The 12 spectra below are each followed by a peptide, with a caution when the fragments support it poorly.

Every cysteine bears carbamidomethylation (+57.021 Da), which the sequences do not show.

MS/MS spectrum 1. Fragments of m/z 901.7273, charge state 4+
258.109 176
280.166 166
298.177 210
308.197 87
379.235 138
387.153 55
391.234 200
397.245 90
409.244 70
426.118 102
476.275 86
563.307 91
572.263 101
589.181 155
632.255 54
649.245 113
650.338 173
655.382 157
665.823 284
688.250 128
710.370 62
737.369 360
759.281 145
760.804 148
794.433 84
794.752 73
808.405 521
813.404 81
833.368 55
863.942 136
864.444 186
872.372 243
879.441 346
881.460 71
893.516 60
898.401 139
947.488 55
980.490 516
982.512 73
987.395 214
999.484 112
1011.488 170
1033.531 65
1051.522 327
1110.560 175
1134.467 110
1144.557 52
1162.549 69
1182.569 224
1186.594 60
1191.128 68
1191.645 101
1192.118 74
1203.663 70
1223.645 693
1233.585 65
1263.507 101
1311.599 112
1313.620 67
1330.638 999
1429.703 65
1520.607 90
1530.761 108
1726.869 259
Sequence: LVLGGSDPAHYIPPLTFVPVTVPAYWQIHMER
Probability correct: 0.90
PTMs: none | Calculated mass: 3602.8748 Da | Precursor mass error: +1.5 ppm | Intensity explained: 41% | Protein's organism: Homo sapiens | Observed mass: 3602.880 Da
Identified fragments:
| m/z | ion |
|---|---|
| 572.263 | y4 |
| 813.404 | y6 |
| 999.484 | y7 |
| 1162.549 | y8 |
| 1233.585 | y9 |
| 1330.638 | y10 |
| 665.823 | y10(2+) |
| 1429.703 | y11 |
| 1530.761 | y12 |
| 1726.869 | y14 |
| 863.942 | y14(2+) |
| 1191.128 | y20(2+) |
| 947.488 | b10 |
| 1110.560 | b11 |
| 1223.645 | b12 |
| 1313.620 | y10-17 |
| 280.166 | int. PVT-18 |
| 298.177 | int. PVT |
| 308.197 | int. IPP |
| 397.245 | int. VPVT |
| 409.244 | int. PPLT |
| 655.382 | int. PPLTFV |
| 864.444 | y14(2+)+i |

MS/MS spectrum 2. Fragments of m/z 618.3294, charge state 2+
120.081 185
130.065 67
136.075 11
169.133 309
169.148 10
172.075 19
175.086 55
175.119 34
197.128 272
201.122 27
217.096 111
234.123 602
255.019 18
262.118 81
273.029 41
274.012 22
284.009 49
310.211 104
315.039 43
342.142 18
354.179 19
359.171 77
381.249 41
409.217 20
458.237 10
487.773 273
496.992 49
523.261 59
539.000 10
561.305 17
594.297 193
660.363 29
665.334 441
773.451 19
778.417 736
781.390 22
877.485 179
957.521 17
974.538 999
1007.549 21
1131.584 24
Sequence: NFPVLAANSFR
Probability correct: 0.99
PTMs: none | Calculated mass: 1234.6459 Da | Precursor mass error: -1.3 ppm | Intensity explained: 88% | Protein's organism: Homo sapiens | Observed mass: 1234.644 Da
Identified fragments:
| m/z | ion |
|---|---|
| 175.119 | y1 |
| 409.217 | y3 |
| 523.261 | y4 |
| 594.297 | y5 |
| 665.334 | y6 |
| 778.417 | y7 |
| 877.485 | y8 |
| 974.538 | y9 |
| 487.773 | y9(2+) |
| 561.305 | y10(2+) |
| 262.118 | b2 |
| 359.171 | b3 |
| 458.237 | b4 |
| 957.521 | y9-17 |
| 342.142 | b3-17 |
| 234.123 | a2 |
| 169.133 | int. PV-28 |
| 197.128 | int. PV |
| 310.211 | int. PVL |
| 381.249 | int. PVLA |
| 120.081 | imm(F) |

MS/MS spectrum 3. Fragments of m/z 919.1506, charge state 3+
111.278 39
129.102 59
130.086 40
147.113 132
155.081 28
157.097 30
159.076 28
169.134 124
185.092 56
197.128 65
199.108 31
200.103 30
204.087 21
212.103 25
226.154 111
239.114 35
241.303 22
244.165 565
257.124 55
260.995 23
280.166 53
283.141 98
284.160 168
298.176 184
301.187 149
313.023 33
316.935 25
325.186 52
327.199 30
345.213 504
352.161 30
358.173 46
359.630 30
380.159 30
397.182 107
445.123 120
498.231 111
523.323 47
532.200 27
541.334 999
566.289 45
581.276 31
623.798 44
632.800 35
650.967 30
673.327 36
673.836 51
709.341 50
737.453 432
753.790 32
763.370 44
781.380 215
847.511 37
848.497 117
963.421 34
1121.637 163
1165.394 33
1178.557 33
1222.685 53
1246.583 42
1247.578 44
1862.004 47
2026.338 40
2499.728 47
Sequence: SPVPGQSQPNGQSVAVTGAQQPVPVTPK
Probability correct: 0.90
PTMs: none | Calculated mass: 2754.4301 Da | Precursor mass error: -0.0 ppm | Intensity explained: 82% | Protein's organism: Homo sapiens | Observed mass: 2754.430 Da
Identified fragments:
| m/z | ion |
|---|---|
| 147.113 | y1 |
| 244.165 | y2 |
| 345.213 | y3 |
| 541.334 | y5 |
| 737.453 | y7 |
| 1121.637 | y11 |
| 1222.685 | y12 |
| 185.092 | b2 |
| 284.160 | b3 |
| 566.289 | b6 |
| 781.380 | b8 |
| 129.102 | y1-18 |
| 130.086 | y1-17 |
| 226.154 | y2-18 |
| 327.199 | y3-18 |
| 523.323 | y5-18 |
| 847.511 | y8-18 |
| 848.497 | y8-17 |
| 763.370 | b8-18 |
| 1246.583 | b13-18 |
| 1247.578 | b13-17 |
| 157.097 | a2 |
| 155.081 | int. PG |
| 159.076 | int. TG |
| 169.134 | int. PV-28 |
| 197.128 | int. PV |
| 199.108 | int. TP |
| 200.103 | int. AQ |
| 212.103 | int. PN |
| 257.124 | int. QQ |
| 280.166 | int. PVT-18 |
| 283.141 | int. PGQ |
| 298.176 | int. PVT |
| 325.186 | int. QPV |
| 358.173 | int. TGAQ |
| 397.182 | int. QPNG |
| 498.231 | int. PGQSQ |

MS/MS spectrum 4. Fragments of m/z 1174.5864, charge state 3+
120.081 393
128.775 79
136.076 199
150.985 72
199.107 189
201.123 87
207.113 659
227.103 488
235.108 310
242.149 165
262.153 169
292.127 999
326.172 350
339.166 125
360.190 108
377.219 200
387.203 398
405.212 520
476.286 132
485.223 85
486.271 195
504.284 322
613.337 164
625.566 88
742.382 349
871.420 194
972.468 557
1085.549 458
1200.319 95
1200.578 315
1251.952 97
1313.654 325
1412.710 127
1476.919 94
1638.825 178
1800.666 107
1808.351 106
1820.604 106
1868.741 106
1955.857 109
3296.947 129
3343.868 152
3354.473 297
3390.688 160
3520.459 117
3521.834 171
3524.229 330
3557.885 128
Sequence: SFGLVIQQVFDN[Deamidated]GSIYNPEVLDITEETLHSR
Probability correct: 0.60
Lower-ranked matches: SFGLVIQ[Deamidated]QVFDNGSIYNPEVLDITEETLHSR 0.10; SFGLVIQQ[Deamidated]VFDNGSIYNPEVLDITEETLHSR 0.10; SFGLVIQQVFDNGSIYN[Deamidated]PEVLDITEETLHSR 0.10
Positional isomers that this scan does not fully resolve.
Protein's organism: Homo sapiens | Observed mass: 3520.737 Da
Identified fragments (best match):
| m/z | ion |
|---|---|
| 262.153 | y2 |
| 613.337 | y5 |
| 742.382 | y6 |
| 871.420 | y7 |
| 972.468 | y8 |
| 1085.549 | y9 |
| 1200.578 | y10 |
| 1313.654 | y11 |
| 1412.710 | y12 |
| 1638.825 | y14 |
| 235.108 | b2 |
| 292.127 | b3 |
| 405.212 | b4 |
| 504.284 | b5 |
| 387.203 | b4-18 |
| 486.271 | b5-18 |
| 207.113 | a2 |
| 377.219 | a4 |
| 476.286 | a5 |
| 199.107 | int. PE-28 |
| 201.123 | int. SI |
| 227.103 | int. PE |
| 242.149 | int. IQ |
| 326.172 | int. PEV |
| 120.081 | imm(F) |
| 136.076 | imm(Y) |

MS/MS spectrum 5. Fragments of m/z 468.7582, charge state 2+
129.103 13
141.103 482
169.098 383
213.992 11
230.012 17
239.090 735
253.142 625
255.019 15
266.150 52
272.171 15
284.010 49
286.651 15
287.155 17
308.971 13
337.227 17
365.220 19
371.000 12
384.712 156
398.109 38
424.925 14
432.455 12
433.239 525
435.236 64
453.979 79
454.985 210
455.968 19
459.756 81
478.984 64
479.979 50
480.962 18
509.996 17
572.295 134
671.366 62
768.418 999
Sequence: APPVHYPR
Probability correct: 0.99
PTMs: none | Calculated mass: 935.4977 Da | Precursor mass error: +4.4 ppm | Intensity explained: 60% | Protein's organism: Homo sapiens | Observed mass: 935.502 Da
Identified fragments:
| m/z | ion |
|---|---|
| 272.171 | y2 |
| 435.236 | y3 |
| 572.295 | y4 |
| 286.651 | y4(2+) |
| 671.366 | y5 |
| 768.418 | y6 |
| 384.712 | y6(2+) |
| 433.239 | y7(2+) |
| 169.098 | b2 |
| 266.150 | b3 |
| 365.220 | b4 |
| 141.103 | a2 |
| 337.227 | a4 |
| 459.756 | precursor-18(2+) |

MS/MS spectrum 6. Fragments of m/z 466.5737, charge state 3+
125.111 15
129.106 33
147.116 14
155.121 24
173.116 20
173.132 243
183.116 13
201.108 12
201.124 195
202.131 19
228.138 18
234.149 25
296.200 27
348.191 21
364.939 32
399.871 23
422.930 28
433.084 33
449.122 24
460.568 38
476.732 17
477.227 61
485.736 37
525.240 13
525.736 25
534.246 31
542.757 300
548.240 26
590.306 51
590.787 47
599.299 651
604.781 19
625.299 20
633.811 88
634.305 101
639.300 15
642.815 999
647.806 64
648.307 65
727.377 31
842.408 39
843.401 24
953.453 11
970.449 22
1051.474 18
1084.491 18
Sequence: LSLNQDHLENSK
Probability correct: 0.99
PTMs: none | Calculated mass: 1396.6947 Da | Precursor mass error: +3.3 ppm | Intensity explained: 78% | Protein's organism: Homo sapiens | Observed mass: 1396.699 Da
Identified fragments:
| m/z | ion |
|---|---|
| 147.116 | y1 |
| 234.149 | y2 |
| 348.191 | y3 |
| 477.227 | y4 |
| 590.306 | y5 |
| 727.377 | y6 |
| 842.408 | y7 |
| 970.449 | y8 |
| 485.736 | y8(2+) |
| 1084.491 | y9 |
| 542.757 | y9(2+) |
| 599.299 | y10(2+) |
| 399.871 | y10(3+) |
| 642.815 | y11(2+) |
| 201.124 | b2 |
| 476.732 | y8-18(2+) |
| 534.246 | y9-17(2+) |
| 590.787 | y10-17(2+) |
| 633.811 | y11-18(2+) |
| 634.305 | y11-17(2+) |
| 183.116 | b2-18 |
| 296.200 | b3-18 |
| 460.568 | precursor-18(3+) |

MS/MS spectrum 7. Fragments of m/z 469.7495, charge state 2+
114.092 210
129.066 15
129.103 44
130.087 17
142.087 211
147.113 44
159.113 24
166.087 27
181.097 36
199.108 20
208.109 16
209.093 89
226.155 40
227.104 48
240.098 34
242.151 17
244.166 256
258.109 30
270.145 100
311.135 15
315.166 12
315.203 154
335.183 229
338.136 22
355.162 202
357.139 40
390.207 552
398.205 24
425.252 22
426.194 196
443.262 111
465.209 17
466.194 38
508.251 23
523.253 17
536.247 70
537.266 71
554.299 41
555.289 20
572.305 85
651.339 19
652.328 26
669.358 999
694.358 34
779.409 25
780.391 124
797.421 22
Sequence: [Acetyl]-VQPEQAPK
Probability correct: 0.99
PTMs: acetylation on the N-terminus | Calculated mass: 937.4869 Da | Precursor mass error: -2.6 ppm | Intensity explained: 84% | Protein's organism: Homo sapiens | Observed mass: 937.484 Da
Identified fragments:
| m/z | ion |
|---|---|
| 147.113 | y1 |
| 244.166 | y2 |
| 315.203 | y3 |
| 443.262 | y4 |
| 572.305 | y5 |
| 669.358 | y6 |
| 335.183 | y6(2+) |
| 797.421 | y7 |
| 142.087 | b1 |
| 270.145 | b2 |
| 129.103 | y1-18 |
| 130.087 | y1-17 |
| 226.155 | y2-18 |
| 425.252 | y4-18 |
| 554.299 | y5-18 |
| 652.328 | y6-17 |
| 779.409 | y7-18 |
| 780.391 | y7-17 |
| 390.207 | y7-18(2+) |
| 114.092 | a1 |
| 242.151 | a2 |
| 199.108 | int. PE-28 |
| 209.093 | int. PE-18 |
| 227.104 | int. PE |
| 240.098 | int. EQ-18 |
| 258.109 | int. EQ |
| 355.162 | int. QPE |
| 523.253 | int. PEQAP |

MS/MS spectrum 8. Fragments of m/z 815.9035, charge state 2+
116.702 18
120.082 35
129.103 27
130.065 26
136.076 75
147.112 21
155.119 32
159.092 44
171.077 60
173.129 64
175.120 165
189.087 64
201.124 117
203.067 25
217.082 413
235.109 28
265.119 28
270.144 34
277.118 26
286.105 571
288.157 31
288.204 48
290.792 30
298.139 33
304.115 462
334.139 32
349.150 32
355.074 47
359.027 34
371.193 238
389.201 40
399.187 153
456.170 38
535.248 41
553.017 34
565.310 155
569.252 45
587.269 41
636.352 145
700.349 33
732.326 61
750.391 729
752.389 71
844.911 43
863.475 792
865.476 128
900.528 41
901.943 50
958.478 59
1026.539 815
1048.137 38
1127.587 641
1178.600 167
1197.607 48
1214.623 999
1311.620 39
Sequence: TDSLSTYINANYIR
Probability correct: 0.99
PTMs: none | Calculated mass: 1629.7999 Da | Precursor mass error: -4.5 ppm | Intensity explained: 80% | Protein's organism: Homo sapiens | Observed mass: 1629.792 Da
Identified fragments:
| m/z | ion |
|---|---|
| 175.120 | y1 |
| 288.204 | y2 |
| 565.310 | y4 |
| 636.352 | y5 |
| 750.391 | y6 |
| 863.475 | y7 |
| 1026.539 | y8 |
| 1127.587 | y9 |
| 1214.623 | y10 |
| 217.082 | b2 |
| 304.115 | b3 |
| 286.105 | b3-18 |
| 399.187 | b4-18 |
| 587.269 | b6-18 |
| 189.087 | a2 |
| 173.129 | int. SL-28 |
| 201.124 | int. SL |
| 203.067 | int. DS |
| 265.119 | int. TY |
| 270.144 | int. SLS-18 |
| 288.157 | int. SLS |
| 349.150 | int. ANY |
| 389.201 | int. SLST |
| 136.076 | imm(Y) |

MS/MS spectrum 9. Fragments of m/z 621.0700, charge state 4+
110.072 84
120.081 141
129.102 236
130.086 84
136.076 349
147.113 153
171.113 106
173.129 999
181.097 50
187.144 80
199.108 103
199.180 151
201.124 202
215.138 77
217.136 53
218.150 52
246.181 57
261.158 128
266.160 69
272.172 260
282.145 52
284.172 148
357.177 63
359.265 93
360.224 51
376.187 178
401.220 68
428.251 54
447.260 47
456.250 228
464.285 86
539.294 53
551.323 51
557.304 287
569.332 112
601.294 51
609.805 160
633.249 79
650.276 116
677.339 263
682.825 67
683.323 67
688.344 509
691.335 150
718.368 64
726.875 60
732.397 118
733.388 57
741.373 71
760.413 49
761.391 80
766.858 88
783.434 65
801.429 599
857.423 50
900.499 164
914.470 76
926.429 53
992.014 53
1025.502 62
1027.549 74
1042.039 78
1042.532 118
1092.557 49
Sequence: SLPTTGVLYKEDNYVIMTTAHK
Probability correct: 0.90
PTMs: none | Calculated mass: 2480.2621 Da | Precursor mass error: -4.5 ppm | Intensity explained: 55% | Protein's organism: Homo sapiens | Observed mass: 2480.251 Da
Identified fragments:
| m/z | ion |
|---|---|
| 147.113 | y1 |
| 284.172 | y2 |
| 557.304 | y5 |
| 688.344 | y6 |
| 801.429 | y7 |
| 401.220 | y7(2+) |
| 900.499 | y8 |
| 1042.039 | y18(2+) |
| 1092.557 | y19(2+) |
| 201.124 | b2 |
| 129.102 | y1-18 |
| 130.086 | y1-17 |
| 266.160 | y2-18 |
| 539.294 | y5-18 |
| 173.129 | a2 |
| 171.113 | int. PT-28 |
| 181.097 | int. PT-18 |
| 199.108 | int. PT |
| 357.177 | int. PTTG |
| 569.332 | int. PTTGVL |
| 110.072 | imm(H) |
| 136.076 | imm(Y) |
| 1042.532 | y18(2+)+i |

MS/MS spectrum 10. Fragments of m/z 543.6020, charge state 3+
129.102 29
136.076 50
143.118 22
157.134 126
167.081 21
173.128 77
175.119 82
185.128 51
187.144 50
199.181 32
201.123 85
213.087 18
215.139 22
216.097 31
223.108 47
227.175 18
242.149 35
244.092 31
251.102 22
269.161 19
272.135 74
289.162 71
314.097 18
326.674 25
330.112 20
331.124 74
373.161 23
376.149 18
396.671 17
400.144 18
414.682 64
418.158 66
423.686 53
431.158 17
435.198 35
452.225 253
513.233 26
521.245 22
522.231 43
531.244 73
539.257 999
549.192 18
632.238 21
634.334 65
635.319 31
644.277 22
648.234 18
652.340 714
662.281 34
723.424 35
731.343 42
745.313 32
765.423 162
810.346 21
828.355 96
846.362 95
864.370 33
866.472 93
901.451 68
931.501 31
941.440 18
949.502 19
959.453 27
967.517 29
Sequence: LSSQDMTTLLSYNR
Probability correct: 0.99
PTMs: none | Calculated mass: 1627.7876 Da | Precursor mass error: -2.1 ppm | Intensity explained: 80% | Protein's organism: Homo sapiens | Observed mass: 1627.784 Da
Identified fragments:
| m/z | ion |
|---|---|
| 175.119 | y1 |
| 289.162 | y2 |
| 452.225 | y3 |
| 539.257 | y4 |
| 652.340 | y5 |
| 326.674 | y5(2+) |
| 765.423 | y6 |
| 866.472 | y7 |
| 967.517 | y8 |
| 201.123 | b2 |
| 531.244 | b5 |
| 662.281 | b6 |
| 864.370 | b8 |
| 272.135 | y2-17 |
| 435.198 | y3-17 |
| 521.245 | y4-18 |
| 522.231 | y4-17 |
| 634.334 | y5-18 |
| 635.319 | y5-17 |
| 949.502 | y8-18 |
| 513.233 | b5-18 |
| 644.277 | b6-18 |
| 745.313 | b7-18 |
| 846.362 | b8-18 |
| 959.453 | b9-18 |
| 173.128 | a2 |
| 187.144 | int. TL-28 |
| 199.181 | int. LL-28 |
| 215.139 | int. TL |
| 216.097 | int. SQ |
| 223.108 | int. SY-28 |
| 227.175 | int. LL |
| 244.092 | int. QD |
| 251.102 | int. SY |
| 331.124 | int. SQD |
| 418.158 | int. SSQD |
| 136.076 | imm(Y) |

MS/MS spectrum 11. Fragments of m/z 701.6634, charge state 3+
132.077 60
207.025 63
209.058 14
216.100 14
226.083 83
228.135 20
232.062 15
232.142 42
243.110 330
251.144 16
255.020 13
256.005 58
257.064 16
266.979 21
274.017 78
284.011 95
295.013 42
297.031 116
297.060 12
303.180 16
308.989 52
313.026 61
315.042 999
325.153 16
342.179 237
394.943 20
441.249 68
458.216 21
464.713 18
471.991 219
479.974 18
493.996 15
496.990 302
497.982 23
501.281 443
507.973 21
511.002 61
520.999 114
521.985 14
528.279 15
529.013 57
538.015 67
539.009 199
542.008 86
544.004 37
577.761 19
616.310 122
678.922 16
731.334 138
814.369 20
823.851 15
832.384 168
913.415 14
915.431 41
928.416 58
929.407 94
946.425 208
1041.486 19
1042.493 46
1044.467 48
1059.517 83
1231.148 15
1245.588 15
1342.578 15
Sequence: [Carbamyl]-VQVVSSTNGELNTDDPTAGR
Probability correct: 0.90
PTMs: carbamylation on the N-terminus | Calculated mass: 2101.9876 Da | Precursor mass error: -9.1 ppm | Intensity explained: 28% | Protein's organism: Homo sapiens | Observed mass: 2101.968 Da
Identified fragments:
| m/z | ion |
|---|---|
| 232.142 | y2 |
| 303.180 | y3 |
| 501.281 | y5 |
| 251.144 | y5(2+) |
| 616.310 | y6 |
| 731.334 | y7 |
| 832.384 | y8 |
| 946.425 | y9 |
| 1059.517 | y10 |
| 1245.588 | y12 |
| 814.369 | y8-18 |
| 928.416 | y9-18 |
| 929.407 | y9-17 |
| 464.713 | y9-18(2+) |
| 1042.493 | y10-17 |
| 1342.578 | y13-17 |

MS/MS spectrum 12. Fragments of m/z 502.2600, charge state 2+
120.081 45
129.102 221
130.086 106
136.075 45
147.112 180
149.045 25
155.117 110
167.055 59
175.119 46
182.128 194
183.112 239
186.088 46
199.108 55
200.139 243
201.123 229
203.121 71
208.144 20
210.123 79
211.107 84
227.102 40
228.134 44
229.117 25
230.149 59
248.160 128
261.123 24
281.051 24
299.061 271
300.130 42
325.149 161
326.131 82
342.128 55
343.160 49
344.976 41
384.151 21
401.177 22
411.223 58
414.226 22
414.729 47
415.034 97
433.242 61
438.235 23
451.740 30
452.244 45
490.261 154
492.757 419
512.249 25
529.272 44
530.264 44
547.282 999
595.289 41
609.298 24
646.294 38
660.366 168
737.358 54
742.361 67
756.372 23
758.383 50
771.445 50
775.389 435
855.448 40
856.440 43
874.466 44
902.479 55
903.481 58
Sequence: QVDIGGGQTK via the M+1 peak
Probability correct: 0.90
PTMs: none | Calculated mass: 1001.5142 Da | Intensity explained: 65% | Protein's organism: Homo sapiens | Observed mass: 1002.505 Da (M+1 peak)
Identified fragments:
| m/z | ion |
|---|---|
| 147.112 | y1 |
| 248.160 | y2 |
| 433.242 | y4 |
| 490.261 | y5 |
| 547.282 | y6 |
| 660.366 | y7 |
| 775.389 | y8 |
| 874.466 | y9 |
| 228.134 | b2 |
| 343.160 | b3 |
| 129.102 | y1-18 |
| 130.086 | y1-17 |
| 230.149 | y2-18 |
| 529.272 | y6-18 |
| 210.123 | b2-18 |
| 211.107 | b2-17 |
| 325.149 | b3-18 |
| 326.131 | b3-17 |
| 438.235 | b4-18 |
| 609.298 | b7-18 |
| 737.358 | b8-18 |
| 200.139 | a2 |
| 492.757 | precursor-18(2+) |
| 186.088 | int. GQ |
| 201.123 | int. DI-28 |
| 229.117 | int. DI |
| 300.130 | int. GGGQ |

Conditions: Species of origin: Homo sapiens. MS2 fragmentation method: HCD.